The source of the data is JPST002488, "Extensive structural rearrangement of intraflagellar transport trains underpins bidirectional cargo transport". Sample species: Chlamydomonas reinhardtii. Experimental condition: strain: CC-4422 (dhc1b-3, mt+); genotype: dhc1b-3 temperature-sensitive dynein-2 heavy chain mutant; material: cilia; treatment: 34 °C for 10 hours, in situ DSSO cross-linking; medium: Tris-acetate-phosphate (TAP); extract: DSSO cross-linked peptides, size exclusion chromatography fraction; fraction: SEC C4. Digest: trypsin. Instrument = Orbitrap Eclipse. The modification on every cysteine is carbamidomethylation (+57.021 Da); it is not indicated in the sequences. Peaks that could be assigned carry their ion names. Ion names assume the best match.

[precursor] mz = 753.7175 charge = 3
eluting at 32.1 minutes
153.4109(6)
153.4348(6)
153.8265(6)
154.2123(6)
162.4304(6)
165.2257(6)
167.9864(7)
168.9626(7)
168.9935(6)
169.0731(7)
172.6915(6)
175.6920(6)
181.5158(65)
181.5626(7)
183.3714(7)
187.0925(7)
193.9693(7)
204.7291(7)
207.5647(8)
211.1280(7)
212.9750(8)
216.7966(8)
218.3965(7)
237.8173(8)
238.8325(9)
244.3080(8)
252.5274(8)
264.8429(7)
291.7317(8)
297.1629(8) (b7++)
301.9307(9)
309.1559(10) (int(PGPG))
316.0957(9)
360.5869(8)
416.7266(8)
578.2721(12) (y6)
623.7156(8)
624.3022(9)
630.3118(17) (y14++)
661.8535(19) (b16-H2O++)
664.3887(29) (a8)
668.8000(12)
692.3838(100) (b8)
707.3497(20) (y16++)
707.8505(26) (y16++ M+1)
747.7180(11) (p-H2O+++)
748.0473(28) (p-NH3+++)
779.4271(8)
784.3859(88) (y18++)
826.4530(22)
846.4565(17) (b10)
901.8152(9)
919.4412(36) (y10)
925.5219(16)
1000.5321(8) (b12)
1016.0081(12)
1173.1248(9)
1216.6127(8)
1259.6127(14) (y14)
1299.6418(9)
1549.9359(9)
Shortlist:
1. RPGGGAPVPGPGPGSVGNGLGAGSMR: tentative